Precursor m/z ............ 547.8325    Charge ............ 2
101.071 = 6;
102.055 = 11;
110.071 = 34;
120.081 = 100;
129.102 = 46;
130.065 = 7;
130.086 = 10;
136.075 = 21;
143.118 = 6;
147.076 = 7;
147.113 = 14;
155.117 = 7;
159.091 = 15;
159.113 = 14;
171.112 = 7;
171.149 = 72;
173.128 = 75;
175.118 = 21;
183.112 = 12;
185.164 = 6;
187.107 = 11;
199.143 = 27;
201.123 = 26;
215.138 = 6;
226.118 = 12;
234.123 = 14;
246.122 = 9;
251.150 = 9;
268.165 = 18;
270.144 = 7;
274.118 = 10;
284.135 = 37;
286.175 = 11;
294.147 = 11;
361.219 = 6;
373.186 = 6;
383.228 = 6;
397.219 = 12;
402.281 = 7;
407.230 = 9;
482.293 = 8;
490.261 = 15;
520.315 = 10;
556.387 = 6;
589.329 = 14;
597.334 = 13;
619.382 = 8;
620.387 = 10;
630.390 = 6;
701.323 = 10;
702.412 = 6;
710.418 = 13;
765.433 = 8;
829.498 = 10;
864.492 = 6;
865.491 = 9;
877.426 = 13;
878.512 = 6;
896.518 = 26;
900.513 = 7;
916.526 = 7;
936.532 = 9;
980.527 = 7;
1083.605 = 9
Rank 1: VVSVLTVLHQ
Match probability: 0.99
Modifications: none; Chemical formula: C50H87N13O14; Mass error: +0.8 ppm; Share of listed intensity explained: 29%; Bond coverage: 7 of 9; Precursor neutral mass: 1093.650 Da; Termini: one end was not made by the enzyme; Order not shown by the fragments: T6-V7
Interpreted peaks: 101.07 [immonium Q] | 110.07 [immonium H] | 147.08 [y1] | 171.15 [a2] | 199.14 [b2] | 268.17 [b3-H2O] | 284.14 [y2] | 286.18 [b3] | 397.22 [y3] | 597.33 [y5] | 710.42 [y6] | 878.51 [y8-H2O] | 896.52 [y8]

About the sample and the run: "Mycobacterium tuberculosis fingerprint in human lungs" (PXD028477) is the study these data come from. Species listed for the study: Homo sapiens and Mycobacterium tuberculosis H37Rv. The protease used was trypsin. Spectra from Q Exactive HF-X.